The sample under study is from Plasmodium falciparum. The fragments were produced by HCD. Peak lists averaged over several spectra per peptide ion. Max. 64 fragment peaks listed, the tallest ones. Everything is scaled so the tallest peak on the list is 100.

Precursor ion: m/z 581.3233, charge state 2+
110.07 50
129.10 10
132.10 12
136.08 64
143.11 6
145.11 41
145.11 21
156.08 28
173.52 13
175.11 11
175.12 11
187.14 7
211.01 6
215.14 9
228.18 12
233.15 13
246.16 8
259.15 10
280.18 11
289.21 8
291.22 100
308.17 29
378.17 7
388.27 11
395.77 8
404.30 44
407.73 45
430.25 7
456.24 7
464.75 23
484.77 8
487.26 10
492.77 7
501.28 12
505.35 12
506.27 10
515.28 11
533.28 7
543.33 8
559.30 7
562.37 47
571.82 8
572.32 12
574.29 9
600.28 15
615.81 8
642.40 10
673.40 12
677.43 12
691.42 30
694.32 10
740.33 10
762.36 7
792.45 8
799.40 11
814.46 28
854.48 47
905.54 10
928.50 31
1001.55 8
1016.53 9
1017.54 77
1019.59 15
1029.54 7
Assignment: (itraq4)-YYEGTIK(itraq4)
Reliability: confident
Also possible: none close
Modified residues: an iTRAQ 4-plex tag on the N-terminus and an iTRAQ 4-plex tag on K7
Chemical formula: C49[13C]6H84N10[15N]2O15
Theoretical neutral mass: 1160.6321 Da
Intensity explained: 41%
Stretches of unproven order: none
Labelled peaks: 291.22 (y1), 404.30 (y2), 505.35 (y3), 562.37 (y4), 691.42 (y5), 854.48 (y6), 308.17 (b1), 600.28 (b3), 673.40 (y5-H2O), 740.33 (b5-H2O), 280.18 (a1), 572.32 (parent-H2O^2), 136.08 (immonium Y), 145.11 (tag ion)